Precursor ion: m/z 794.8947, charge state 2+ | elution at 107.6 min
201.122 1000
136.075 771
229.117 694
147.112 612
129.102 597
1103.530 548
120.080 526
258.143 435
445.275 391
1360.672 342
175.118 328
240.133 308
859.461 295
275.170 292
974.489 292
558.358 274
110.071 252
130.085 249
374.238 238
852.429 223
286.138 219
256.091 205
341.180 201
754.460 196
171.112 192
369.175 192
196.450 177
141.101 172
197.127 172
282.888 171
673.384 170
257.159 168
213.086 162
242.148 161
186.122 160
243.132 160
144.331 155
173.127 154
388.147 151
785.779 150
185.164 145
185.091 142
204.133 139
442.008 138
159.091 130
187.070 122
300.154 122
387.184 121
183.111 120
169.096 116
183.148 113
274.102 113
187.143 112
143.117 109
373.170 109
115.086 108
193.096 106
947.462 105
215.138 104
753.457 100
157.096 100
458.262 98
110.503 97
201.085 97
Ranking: {"VEGSLEDWDLAVQK": 0.99}
Modifications: none
Elemental formula: C70H109N17O25
Theoretical neutral mass: 1587.7781 Da
Mass error: -2.0 ppm
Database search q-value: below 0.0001
Protein: Spliceosome associated factor 3, U4/U6 recycling protein (SART3, A0A671X2E6)
Organism: Sparus aurata
Precursor neutral mass: 1587.775 Da
Assignments: y1 147.112, y2 275.170, y3 374.238, y4 445.275, y5 558.358, y6 673.384, y7 859.461, y8 974.489, y9 1103.530, y12 1360.672, b2 229.117, b3 286.138, b4 373.170, y1-H2O 129.102, y1-NH3 130.085, y2-H2O 257.159, a2 201.122, a3 258.143, int AV-CO 143.117, int AV 171.112, int EG 187.070, int LE-CO 215.138, int LE 243.132, int EGS-H2O 256.091, int EGS 274.102, int DLA 300.154, int EGSL 387.184, immonium W 159.091

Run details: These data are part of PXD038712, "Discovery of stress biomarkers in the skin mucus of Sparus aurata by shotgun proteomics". The sample under study is from Sparus aurata. For digestion, trypsin was used. The measurements were made on Q Exactive.